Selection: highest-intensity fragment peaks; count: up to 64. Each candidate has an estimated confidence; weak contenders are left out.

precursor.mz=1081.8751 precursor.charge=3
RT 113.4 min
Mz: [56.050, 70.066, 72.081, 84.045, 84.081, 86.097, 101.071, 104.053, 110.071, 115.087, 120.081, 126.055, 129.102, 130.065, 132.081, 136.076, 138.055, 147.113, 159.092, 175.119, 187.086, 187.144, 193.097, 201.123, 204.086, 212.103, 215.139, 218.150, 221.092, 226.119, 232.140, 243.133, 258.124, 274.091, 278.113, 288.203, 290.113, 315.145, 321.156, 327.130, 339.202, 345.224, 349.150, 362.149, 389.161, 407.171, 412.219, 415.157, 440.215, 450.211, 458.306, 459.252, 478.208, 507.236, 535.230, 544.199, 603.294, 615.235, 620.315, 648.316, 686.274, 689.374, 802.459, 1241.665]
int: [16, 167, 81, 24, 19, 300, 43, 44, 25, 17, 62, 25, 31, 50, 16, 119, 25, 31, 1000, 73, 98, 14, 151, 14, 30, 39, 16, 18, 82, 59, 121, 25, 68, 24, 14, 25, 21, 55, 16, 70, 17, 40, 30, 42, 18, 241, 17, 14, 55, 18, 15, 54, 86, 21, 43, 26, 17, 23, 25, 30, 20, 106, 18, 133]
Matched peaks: 175.119 is y1 +R; 232.140 is y2 +G; 345.224 is y3 +I; 458.306 is y4 +I; 689.374 is y6 +GC(pam); 802.459 is y7 +I; 1241.665 is y11; 221.092 is b2 +GY; 407.171 is b3 +W; 478.208 is b4 +A; 535.230 is b5 +G; 648.316 is b6 +L; 389.161 is b3-H2O; 193.097 is a2; 450.211 is a4; 507.236 is a5; 620.315 is a6; 187.144 is internal LT-CO; 212.103 is internal PN; 215.139 is internal LT; 243.133 is internal EL; 258.124 is internal WA; 315.145 is internal WAG; 327.130 is internal PND; 440.215 is internal IPND; 70.066 is Imm-P; 84.045 is Imm-E-H2O; 86.097 is Imm-L/I; 101.071 is Imm-Q; 110.071 is Imm-H; 136.076 is Imm-Y; 159.092 is Imm-W
Ranked matches:
  GYWAGLDASAQTTSHELTIPNDLIGC(pam)IIGR (0.90)
Mods: propionamide on C26; Chemical formula: C142H223N39O46S; Mass error: +0.1 ppm; Matched intensity: 76%; Bonds covered: 12 of 29; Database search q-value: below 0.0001; Measured neutral mass: 3242.603 Da

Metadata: In terms of species, the sample is from Homo sapiens. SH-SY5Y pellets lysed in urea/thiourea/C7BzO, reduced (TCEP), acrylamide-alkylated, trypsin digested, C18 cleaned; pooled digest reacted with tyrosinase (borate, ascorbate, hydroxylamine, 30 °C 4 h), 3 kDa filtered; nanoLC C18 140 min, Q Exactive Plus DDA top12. Experimental condition: strain: SH-SY5Y; material: cell lysate tryptic digest (pooled, untreated cells); treatment: none (unconverted control digest); dose: none. Proteolytic enzyme: trypsin.